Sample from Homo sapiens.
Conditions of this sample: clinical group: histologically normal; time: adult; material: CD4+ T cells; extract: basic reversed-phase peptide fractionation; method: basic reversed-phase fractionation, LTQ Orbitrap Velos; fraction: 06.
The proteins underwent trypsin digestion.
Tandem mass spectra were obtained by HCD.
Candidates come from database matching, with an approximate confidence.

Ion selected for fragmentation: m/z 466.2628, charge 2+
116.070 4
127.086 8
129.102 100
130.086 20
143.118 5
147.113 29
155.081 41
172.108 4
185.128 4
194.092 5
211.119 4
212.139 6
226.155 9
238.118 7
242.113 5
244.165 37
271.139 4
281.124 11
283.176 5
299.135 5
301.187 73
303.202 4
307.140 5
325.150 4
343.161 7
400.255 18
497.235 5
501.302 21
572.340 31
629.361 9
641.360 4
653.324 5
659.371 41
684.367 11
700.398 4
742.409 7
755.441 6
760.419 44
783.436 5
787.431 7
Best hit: [Carbamyl]-KTSATVGPK
Probability correct: 99%
Alternatives: none in contention
PTMs: carbamylation on the N-terminus
Chemical formula: C39H70N12O14
Calculated mass: 930.5134 Da
Share of listed intensity explained: 80%
From protein: Histone H2AX (H2AX, P16104)
Position in protein: 120-128
Species: Homo sapiens
Observed mass: 930.511 Da
Order not shown by the fragments: none
Labelled peaks: internal-GP-CO at 127.086 | y1-H2O at 129.102 | y1-NH3 at 130.086 | y1 at 147.113 | internal-GP at 155.081 | b1 at 172.108 | y2-H2O at 226.155 | y2 at 244.165 | y3-H2O at 283.176 | y3 at 301.187 | b3-NH3 at 343.161 | y4 at 400.255 | y5 at 501.302 | y6 at 572.340 | y7-H2O at 641.360 | y7 at 659.371 | y8-H2O at 742.409 | y8 at 760.419